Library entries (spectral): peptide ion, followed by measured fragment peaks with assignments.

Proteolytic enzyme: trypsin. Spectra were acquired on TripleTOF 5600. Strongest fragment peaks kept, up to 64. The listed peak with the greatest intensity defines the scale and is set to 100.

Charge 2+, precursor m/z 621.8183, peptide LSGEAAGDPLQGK
1. 129.094=9
2. 173.133=9
3. 187.071=14 = int GE
4. 226.113=9
5. 228.163=9
6. 231.104=12
7. 235.109=11
8. 240.138=23 = b3-H2O
9. 258.122=11
10. 274.125=11
11. 283.137=9
12. 311.172=12
13. 314.173=20
14. 315.162=23 = y3-NH3
15. 334.152=9
16. 339.204=21
17. 341.188=11
18. 345.144=21
19. 355.172=11
20. 359.196=12
21. 373.184=9
22. 376.171=9
23. 389.209=11
24. 393.204=9 = y8^2
25. 398.185=11
26. 410.219=9
27. 413.197=11
28. 416.174=18
29. 440.224=9
30. 445.231=15
31. 454.231=11 = int DPLQ
32. 455.218=11
33. 458.205=9
34. 465.220=11
35. 487.234=11
36. 501.263=12 = a6
37. 511.246=11 = b6-H2O
38. 529.259=11 = b6
39. 542.334=100 = y5
40. 545.276=9
41. 553.278=9
42. 571.261=11
43. 574.276=9
44. 602.299=11
45. 607.326=9
46. 611.311=16
47. 613.283=11
48. 649.373=9
49. 653.335=9
50. 657.361=14 = y6
51. 683.292=11 = b8-H2O
52. 701.353=11
53. 714.372=71 = y7
54. 785.410=58 = y8
55. 815.423=9
56. 829.476=9
57. 856.451=54 = y9
58. 901.497=11
59. 985.494=14 = y10
60. 1042.509=39 = y11
61. 1045.480=9
62. 1049.558=8
63. 1129.526=19 = y12
64. 1241.679=85
Conf.: 0.99

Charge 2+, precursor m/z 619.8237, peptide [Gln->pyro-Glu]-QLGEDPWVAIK
1. 102.055=3 = immonium E
2. 129.100=3
3. 130.074=8
4. 141.066=3
5. 147.111=12 = y1
6. 159.081=7
7. 170.043=6
8. 187.070=24 = int GE
9. 197.129=7 = a2
10. 225.124=10 = b2
11. 227.072=5
12. 245.076=6 = int ED
13. 254.151=3 = a3
14. 256.144=21 = int PW-CO
15. 258.156=3
16. 260.192=8 = y2
17. 282.130=4
18. 284.084=16
19. 284.140=19 = int PW
20. 300.151=3
21. 302.098=21 = int GED
22. 331.233=36 = y3
23. 355.197=3
24. 357.207=6
25. 371.171=2
26. 375.196=3
27. 381.171=3
28. 383.207=19 = int PWV
29. 393.175=5 = b4-H2O
30. 399.167=10 = int DPW
31. 411.188=6 = b4
32. 426.264=3
33. 430.306=18 = y4
34. 442.255=2
35. 454.246=26 = int PWVA
36. 480.215=3
37. 508.205=7 = b5-H2O
38. 526.207=8 = b5
39. 539.299=5
40. 557.227=2
41. 567.328=10 = int PWVAI
42. 569.272=11
43. 605.265=3 = b6-H2O
44. 609.259=3
45. 616.388=8 = y5
46. 623.264=7 = b6
47. 653.349=2
48. 682.349=2
49. 692.375=2
50. 713.429=100 = y6
51. 763.349=2
52. 781.352=7 = a7
53. 791.332=5 = b7-H2O
54. 809.349=7 = b7
55. 828.461=48 = y7
56. 829.452=4
57. 908.416=8 = b8
58. 939.492=3 = y8-H2O
59. 957.501=5 = y8
60. 979.452=3 = b9
61. 995.475=10
62. 1014.516=8 = y9
63. 1092.562=2
64. 1237.726=2
Conf.: 0.99